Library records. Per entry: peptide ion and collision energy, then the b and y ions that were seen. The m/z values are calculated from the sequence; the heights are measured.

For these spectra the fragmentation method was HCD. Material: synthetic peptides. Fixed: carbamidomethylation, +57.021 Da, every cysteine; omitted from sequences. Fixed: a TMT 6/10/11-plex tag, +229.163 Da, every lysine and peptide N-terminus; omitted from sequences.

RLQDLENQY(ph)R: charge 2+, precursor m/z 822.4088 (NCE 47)
175.12 | 100.0 <y1>
386.27 | 44.0 <b1>
418.15 | 13.0 <y2>
428.27 | 8.0 <b5^2>
492.79 | 13.0 <b6^2>
499.36 | 16.0 <b2>
546.21 | 6.0 <y3>
549.81 | 16.0 <b7^2>
627.41 | 15.0 <b3>
660.25 | 14.0 <y4>
742.44 | 46.0 <b4>
855.52 | 4.0 <b5>
902.38 | 21.0 <y6>
984.57 | 7.0 <b6>
1098.61 | 6.0 <b7>

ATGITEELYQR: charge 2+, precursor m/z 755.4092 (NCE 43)
175.12 | 100.0 <y1>
301.21 | 64.0 <b1>
303.18 | 20.0 <y2>
402.26 | 28.0 <b2>
459.28 | 63.0 <b3>
466.24 | 19.0 <y3>
572.36 | 55.0 <b4>
579.32 | 45.0 <y4>
673.41 | 33.0 <b5>
708.37 | 24.0 <y5>
802.45 | 47.0 <b6>
837.41 | 7.0 <y6>
931.49 | 61.0 <b7>
938.46 | 9.0 <y7>
1044.58 | 14.0 <b8>
1051.54 | 4.0 <y8>
1108.56 | 10.0 <y9>
1207.64 | 2.0 <b9>
1209.61 | 12.0 <y10>

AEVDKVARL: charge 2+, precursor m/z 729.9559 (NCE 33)
288.20 | 7.0 <y2>
301.21 | 27.0 <b1>
359.24 | 7.0 <y3>
408.29 | 66.0 <y5^2>
430.25 | 31.0 <b2>
458.31 | 6.0 <y4>
465.80 | 3.0 <y6^2>
501.31 | 5.0 <b5^2>
515.33 | 16.0 <y7^2>
529.32 | 10.0 <b3>
550.84 | 6.0 <b6^2>
579.86 | 4.0 <y8^2>
586.36 | 7.0 <b7^2>
644.35 | 100.0 <b4>
664.41 | 89.0 <b8^2>
815.57 | 75.0 <y5>
930.59 | 8.0 <y6>
1001.60 | 2.0 <b5>
1029.66 | 11.0 <y7>
1100.67 | 2.0 <b6>
1158.70 | 12.0 <y8>
1171.71 | 5.0 <b7>

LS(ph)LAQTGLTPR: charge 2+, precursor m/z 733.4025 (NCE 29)
175.12 | 18.0 <y1>
272.17 | 70.0 <y2>
343.25 | 100.0 <b1>
373.22 | 25.0 <y3>
486.30 | 3.0 <y4>
510.25 | 32.0 <b2>
543.32 | 22.0 <y5>
623.34 | 10.0 <b3>
644.37 | 29.0 <y6>
694.37 | 30.0 <b4>
772.43 | 34.0 <y7>
822.43 | 14.0 <b5>
843.47 | 48.0 <y8>
956.55 | 66.0 <y9>
980.50 | 5.0 <b7>
1093.59 | 8.0 <b8>
1123.55 | 11.0 <y10>
1194.63 | 4.0 <b9>

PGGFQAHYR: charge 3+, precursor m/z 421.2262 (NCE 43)
175.12 | 46.0 <y1>
238.12 | 13.0 <y3^2>
338.18 | 33.0 <y2>
384.24 | 33.0 <b2>
441.27 | 100.0 <b3>
475.24 | 20.0 <y3>
546.28 | 21.0 <y4>
588.33 | 17.0 <b4>
674.34 | 4.0 <y5>
716.39 | 5.0 <b5>
935.45 | 3.0 <y8>

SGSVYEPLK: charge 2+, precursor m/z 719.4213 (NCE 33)
317.20 | 13.0 <b1>
374.22 | 7.0 <b2>
376.28 | 36.0 <y1>
461.26 | 23.0 <b3>
489.36 | 4.0 <y2>
560.32 | 34.0 <b4>
586.41 | 100.0 <y3>
715.46 | 22.0 <y4>
723.39 | 30.0 <b5>
852.43 | 73.0 <b6>
878.52 | 28.0 <y5>
949.48 | 7.0 <b7>
977.59 | 7.0 <y6>
1062.57 | 14.0 <b8>
1064.62 | 4.0 <y7>
1121.64 | 10.0 <y8>

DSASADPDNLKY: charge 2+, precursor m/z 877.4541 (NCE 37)
345.20 | 21.0 <b1>
432.23 | 16.0 <b2>
503.27 | 16.0 <b3>
539.34 | 22.0 <y2>
590.30 | 19.0 <b4>
652.42 | 9.0 <y3>
661.34 | 11.0 <b5>
766.47 | 22.0 <y4>
776.36 | 100.0 <b6>
786.92 | 6.0 <b11^2>
881.49 | 3.0 <y5>
978.55 | 50.0 <y6>
988.44 | 14.0 <b8>
1093.57 | 4.0 <y7>
1102.48 | 8.0 <b9>
1164.61 | 2.0 <y8>
1215.57 | 3.0 <b10>
1251.64 | 3.0 <y9>
1409.71 | 2.0 <y11>